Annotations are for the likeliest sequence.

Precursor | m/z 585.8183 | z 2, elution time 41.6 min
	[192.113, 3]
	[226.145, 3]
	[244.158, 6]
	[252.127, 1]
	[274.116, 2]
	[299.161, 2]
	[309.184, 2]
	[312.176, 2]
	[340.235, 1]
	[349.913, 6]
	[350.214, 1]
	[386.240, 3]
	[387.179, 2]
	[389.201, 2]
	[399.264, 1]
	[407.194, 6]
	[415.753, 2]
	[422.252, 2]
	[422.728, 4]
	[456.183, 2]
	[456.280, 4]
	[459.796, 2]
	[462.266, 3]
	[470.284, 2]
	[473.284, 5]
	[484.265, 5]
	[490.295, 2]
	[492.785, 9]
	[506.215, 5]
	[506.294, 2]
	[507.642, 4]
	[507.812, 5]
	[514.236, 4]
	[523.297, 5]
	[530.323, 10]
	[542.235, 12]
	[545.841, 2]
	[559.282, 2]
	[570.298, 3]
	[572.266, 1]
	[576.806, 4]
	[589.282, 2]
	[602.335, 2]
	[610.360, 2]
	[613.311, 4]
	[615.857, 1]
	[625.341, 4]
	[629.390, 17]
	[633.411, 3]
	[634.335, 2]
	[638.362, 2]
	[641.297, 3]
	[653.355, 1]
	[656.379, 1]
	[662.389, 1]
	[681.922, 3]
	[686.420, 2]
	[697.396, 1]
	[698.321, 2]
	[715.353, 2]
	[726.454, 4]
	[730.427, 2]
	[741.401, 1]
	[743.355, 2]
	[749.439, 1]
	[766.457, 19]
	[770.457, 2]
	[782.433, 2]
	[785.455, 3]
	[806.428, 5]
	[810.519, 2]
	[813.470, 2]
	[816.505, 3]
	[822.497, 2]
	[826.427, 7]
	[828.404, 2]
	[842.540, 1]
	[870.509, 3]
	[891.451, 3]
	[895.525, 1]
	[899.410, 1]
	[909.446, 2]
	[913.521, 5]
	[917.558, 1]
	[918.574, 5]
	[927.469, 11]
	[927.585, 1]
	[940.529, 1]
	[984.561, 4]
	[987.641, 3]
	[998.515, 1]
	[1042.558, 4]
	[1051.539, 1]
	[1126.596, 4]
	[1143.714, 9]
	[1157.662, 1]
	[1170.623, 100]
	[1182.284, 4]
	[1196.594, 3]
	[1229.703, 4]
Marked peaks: y5 530.323; y6 +V 629.390; y7 +H 766.457; y8 +F 913.521; y9 +A 984.561; y9++ 492.785; b5 542.235; b6 +V 641.297; b7 +G 698.321; b8 +K 826.427; b9 +T 927.469; y4-NH3 456.280; y7-NH3 749.439; y8-H2O 895.525; y9-NH3++ 484.265; b9-H2O 909.446; a5 514.236; a6 613.311; precursor-H2O++ 576.806; precursor 1170.623; VGKT internal 386.240; HVGK internal 422.252
Best match: GEAFHVGKTPK
Estimated confidence: 99%
PTMs: none
Elemental formula: C53H83N15O15
Mass error: +2.3 ppm
Share of listed intensity explained: 53%
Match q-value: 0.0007
Measured neutral mass: 1169.622 Da
Specificity: one end was not made by the enzyme

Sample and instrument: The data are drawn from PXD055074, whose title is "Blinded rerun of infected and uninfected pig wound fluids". Sample source (organism): Sus scrofa domesticus. Sample conditions: material: wound fluid from dressing; time: 24 hours post infection (day 1); extract: endogenous peptides (30 kDa filtrate). Proteolytic enzyme: trypsin. The spectra were recorded on timsTOF HT.